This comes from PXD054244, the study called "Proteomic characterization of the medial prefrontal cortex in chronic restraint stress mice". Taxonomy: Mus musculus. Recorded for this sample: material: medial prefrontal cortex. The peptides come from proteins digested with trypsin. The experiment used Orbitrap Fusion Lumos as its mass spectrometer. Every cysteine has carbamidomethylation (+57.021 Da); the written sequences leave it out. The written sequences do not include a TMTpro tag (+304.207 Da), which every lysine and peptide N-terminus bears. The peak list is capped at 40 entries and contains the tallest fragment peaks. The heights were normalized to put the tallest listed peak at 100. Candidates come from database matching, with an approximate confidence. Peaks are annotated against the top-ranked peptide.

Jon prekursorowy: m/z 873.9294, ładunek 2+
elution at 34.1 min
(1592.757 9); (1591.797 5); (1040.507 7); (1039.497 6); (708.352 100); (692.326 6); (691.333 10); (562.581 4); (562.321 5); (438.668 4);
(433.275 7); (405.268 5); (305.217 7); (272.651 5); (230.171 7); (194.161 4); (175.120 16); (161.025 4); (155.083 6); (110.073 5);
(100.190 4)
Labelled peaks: {"y1 +R": 175.120, "y6": 708.352, "b1 +Q": 433.275, "b2 +E": 562.321, "b7": 1039.497, "y6-NH3": 691.333, "internal PG": 155.083, "cleaved tag": 305.217}
Sequence: QEYGAADPGFTMR
Assignment confidence: 90%
Competing matches: n/a
Calculated mass: 1745.8368 Da; Error: +4.3 ppm; Explained intensity: 70%; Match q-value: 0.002; Species: Mus musculus; Observed mass: 1745.844 Da; Residues whose order the peaks leave open: Y3-D7, P8-M12